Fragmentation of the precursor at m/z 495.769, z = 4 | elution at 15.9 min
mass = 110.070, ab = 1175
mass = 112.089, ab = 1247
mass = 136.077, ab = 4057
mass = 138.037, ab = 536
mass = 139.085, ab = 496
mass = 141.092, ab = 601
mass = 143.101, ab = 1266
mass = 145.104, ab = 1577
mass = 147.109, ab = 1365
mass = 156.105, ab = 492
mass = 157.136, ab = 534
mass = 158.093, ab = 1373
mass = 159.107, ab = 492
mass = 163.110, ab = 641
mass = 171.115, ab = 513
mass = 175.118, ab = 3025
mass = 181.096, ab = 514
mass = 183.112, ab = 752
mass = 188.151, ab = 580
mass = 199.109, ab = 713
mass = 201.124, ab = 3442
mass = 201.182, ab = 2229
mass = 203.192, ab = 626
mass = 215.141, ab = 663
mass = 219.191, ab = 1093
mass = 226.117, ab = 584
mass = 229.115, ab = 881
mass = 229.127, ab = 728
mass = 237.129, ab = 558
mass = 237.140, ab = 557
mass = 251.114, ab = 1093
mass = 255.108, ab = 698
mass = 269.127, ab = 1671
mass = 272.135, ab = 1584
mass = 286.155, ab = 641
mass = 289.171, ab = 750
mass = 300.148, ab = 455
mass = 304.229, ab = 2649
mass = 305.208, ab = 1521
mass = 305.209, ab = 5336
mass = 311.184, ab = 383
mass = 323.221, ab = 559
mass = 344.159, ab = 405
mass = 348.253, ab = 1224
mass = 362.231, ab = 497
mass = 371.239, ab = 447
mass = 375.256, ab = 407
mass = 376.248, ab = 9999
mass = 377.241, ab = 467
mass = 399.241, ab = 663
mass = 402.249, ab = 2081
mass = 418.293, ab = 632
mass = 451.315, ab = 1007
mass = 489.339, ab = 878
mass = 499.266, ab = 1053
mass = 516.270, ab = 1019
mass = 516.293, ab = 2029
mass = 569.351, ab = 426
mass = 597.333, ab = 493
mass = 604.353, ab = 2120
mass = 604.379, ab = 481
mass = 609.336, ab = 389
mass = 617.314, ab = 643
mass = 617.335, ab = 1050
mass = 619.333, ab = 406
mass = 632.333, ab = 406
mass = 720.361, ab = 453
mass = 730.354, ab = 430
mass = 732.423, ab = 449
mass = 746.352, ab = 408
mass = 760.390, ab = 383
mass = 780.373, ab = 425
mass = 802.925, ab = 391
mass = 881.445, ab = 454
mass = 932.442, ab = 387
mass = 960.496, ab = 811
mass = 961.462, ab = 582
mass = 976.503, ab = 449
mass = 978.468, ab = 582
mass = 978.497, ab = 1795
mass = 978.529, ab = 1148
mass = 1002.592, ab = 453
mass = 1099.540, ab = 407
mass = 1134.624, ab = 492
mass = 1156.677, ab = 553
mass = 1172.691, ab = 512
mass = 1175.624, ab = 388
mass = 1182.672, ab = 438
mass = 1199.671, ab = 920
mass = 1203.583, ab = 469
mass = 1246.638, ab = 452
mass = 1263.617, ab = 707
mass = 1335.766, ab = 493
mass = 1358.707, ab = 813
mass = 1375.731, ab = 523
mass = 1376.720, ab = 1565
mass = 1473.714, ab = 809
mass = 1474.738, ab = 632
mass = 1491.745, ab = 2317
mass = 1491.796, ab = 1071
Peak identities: 136.077 is imm Y, 158.093 is y1-NH3, 175.118 is y1, 181.096 is int(PT-H2O), 199.109 is int(PT), 272.135 is y2-NH3, 348.253 is a1, 376.248 is b1, 402.249 is y3, 489.339 is b2, 499.266 is y4-NH3, 516.293 is y4, 604.353 is b3, 617.335 is y5, 632.333 is y10^2, 802.925 is y13^2, 881.445 is y7, 960.496 is y8-H2O, 961.462 is y8-NH3, 978.497 is y8, 1002.592 is b6, 1134.624 is y9, 1182.672 is b8-H2O, 1246.638 is y10-NH3, 1358.707 is y11-H2O, 1376.720 is y11, 1474.738 is y12-NH3, 1491.745 is y12
Peptide: [iTRAQ8plex]-ALDIERPTYTNLNR
ID confidence: 99%
Intensity explained: 42%
Protein match: Tubulin alpha chain (Ahy_B10g106512, A0A444XB67)
Residues: 216-229
Species: Arachis hypogaea
Measured neutral mass: 1979.047 Da
Stretches of unproven order: T8-Y9, L12-N13

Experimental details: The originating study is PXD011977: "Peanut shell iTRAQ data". Derived from Arachis hypogaea. The sample: run type: fraction series; material: shell; extract: high-pH reversed-phase peptide fraction; itraq channels: mixed treatment conditions. The proteins underwent trypsin digestion. The instrument used was TripleTOF 5600.